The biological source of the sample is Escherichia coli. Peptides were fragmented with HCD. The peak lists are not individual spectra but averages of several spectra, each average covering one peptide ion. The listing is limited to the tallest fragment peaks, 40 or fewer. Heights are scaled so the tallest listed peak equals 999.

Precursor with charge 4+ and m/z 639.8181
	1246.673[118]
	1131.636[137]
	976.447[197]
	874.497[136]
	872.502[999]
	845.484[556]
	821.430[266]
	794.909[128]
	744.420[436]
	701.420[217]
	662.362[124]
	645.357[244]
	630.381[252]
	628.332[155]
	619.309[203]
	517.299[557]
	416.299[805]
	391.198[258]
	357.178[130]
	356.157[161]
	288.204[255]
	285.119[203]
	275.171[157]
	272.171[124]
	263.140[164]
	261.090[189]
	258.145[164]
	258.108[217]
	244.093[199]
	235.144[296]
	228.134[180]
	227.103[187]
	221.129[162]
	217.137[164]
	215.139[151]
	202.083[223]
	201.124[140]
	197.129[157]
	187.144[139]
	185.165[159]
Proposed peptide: NSTAMLTTFN[Deamidated]EVN[Deamidated]MKPIMDLRK
ID confidence: 0.85
Lower-ranked matches: none
Calculated monoisotopic mass: 2555.2434 Da
Share of listed intensity explained: 29%
Backbone bonds with an ion: 6 of 21
Protein: Dihydrolipoyllysine-residue succinyltransferase component of 2-oxoglutarate dehydrogenase complex (sucB, P0AFG6)
Residues the ladder does not order: N1-S2, T3-V12, M14-K15, P16-I17, M18-D19, L20-K22
Identified fragments:
	1246.673[118] [y10]
	1131.636[137] [y9]
	976.447[197] [unassigned]
	874.497[136] [unassigned]
	872.502[999] [y7]
	845.484[556] [unassigned]
	821.430[266] [unassigned]
	794.909[128] [unassigned]
	744.420[436] [unassigned]
	701.420[217] [unassigned]
	662.362[124] [y5]
	645.357[244] [unassigned]
	630.381[252] [unassigned]
	628.332[155] [unassigned]
	619.309[203] [unassigned]
	517.299[557] [unassigned]
	416.299[805] [y3]
	391.198[258] [unassigned]
	357.178[130] [unassigned]
	356.157[161] [b4-H2O]
	288.204[255] [unassigned]
	285.119[203] [b3-H2O]
	275.171[157] [unassigned]
	272.171[124] [unassigned]
	263.140[164] [unassigned]
	261.090[189] [unassigned]
	258.145[164] [unassigned]
	258.108[217] [unassigned]
	244.093[199] [unassigned]
	235.144[296] [unassigned]
	228.134[180] [unassigned]
	227.103[187] [unassigned]
	221.129[162] [unassigned]
	217.137[164] [unassigned]
	215.139[151] [unassigned]
	202.083[223] [b2]
	201.124[140] [unassigned]
	197.129[157] [unassigned]
	187.144[139] [unassigned]
	185.165[159] [unassigned]